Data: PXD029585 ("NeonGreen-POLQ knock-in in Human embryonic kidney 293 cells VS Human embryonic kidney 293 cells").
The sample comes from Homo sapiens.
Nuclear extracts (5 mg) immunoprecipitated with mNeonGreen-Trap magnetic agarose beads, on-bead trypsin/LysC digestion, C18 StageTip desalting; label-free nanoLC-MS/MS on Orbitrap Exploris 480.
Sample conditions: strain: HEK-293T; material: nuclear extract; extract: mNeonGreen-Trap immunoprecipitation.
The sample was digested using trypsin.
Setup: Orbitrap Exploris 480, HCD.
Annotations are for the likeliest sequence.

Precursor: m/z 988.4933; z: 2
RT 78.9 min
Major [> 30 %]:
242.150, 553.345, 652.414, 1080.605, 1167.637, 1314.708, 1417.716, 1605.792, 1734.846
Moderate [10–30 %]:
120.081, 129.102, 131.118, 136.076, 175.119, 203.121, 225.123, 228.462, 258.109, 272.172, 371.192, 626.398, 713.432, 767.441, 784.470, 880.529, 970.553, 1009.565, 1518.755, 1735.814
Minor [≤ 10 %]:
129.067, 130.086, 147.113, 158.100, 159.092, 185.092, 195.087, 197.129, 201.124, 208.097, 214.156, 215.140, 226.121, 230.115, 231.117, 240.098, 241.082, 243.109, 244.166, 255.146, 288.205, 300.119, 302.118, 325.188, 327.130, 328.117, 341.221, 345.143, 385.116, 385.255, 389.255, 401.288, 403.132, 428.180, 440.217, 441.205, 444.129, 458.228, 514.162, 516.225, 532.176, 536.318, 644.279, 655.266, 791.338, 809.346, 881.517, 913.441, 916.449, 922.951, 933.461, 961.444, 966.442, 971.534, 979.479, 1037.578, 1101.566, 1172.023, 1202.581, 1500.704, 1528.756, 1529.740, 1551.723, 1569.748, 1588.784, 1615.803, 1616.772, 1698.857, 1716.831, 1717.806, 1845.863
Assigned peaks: 120.081 [imm F], 175.119 [y1], 197.129 [internal VP], 214.156 [a2], 225.123 [b2-NH3], 230.115 [internal QE-CO], 240.098 [internal QE-H2O], 242.150 [b2], 255.146 [y2-NH3], 258.109 [internal QE], 272.172 [y2], 327.130 [internal QES-H2O], 345.143 [internal QES], 371.192 [b3], 385.255 [y3], 440.217 [b4-H2O], 458.228 [b4], 536.318 [y5-NH3], 553.345 [y5], 652.414 [y6], 767.441 [y7], 791.338 [b7-H2O], 809.346 [b7], 880.529 [y8], 922.951 [y17-H2O++], 979.479 [precursor-H2O++], 1009.565 [y9], 1080.605 [y10], 1167.637 [y11], 1314.708 [y12], 1417.716 [y13], 1518.755 [y14], 1605.792 [y15], 1716.831 [y16-H2O], 1717.806 [y16-NH3], 1734.846 [y16], 1845.863 [y17-NH3]
Peptide matches:
1. IQESTCFSAELDVPALPR - 0.99
Modified residues: none; Calculated monoisotopic mass: 1974.9721 Da; Precursor error: -0.0 ppm; Explained intensity: 67%; Bonds covered: 15 of 17; From protein: Protein MCM10 homolog (MCM10, Q7L590); Position in protein: 168-185; Taxon: Homo sapiens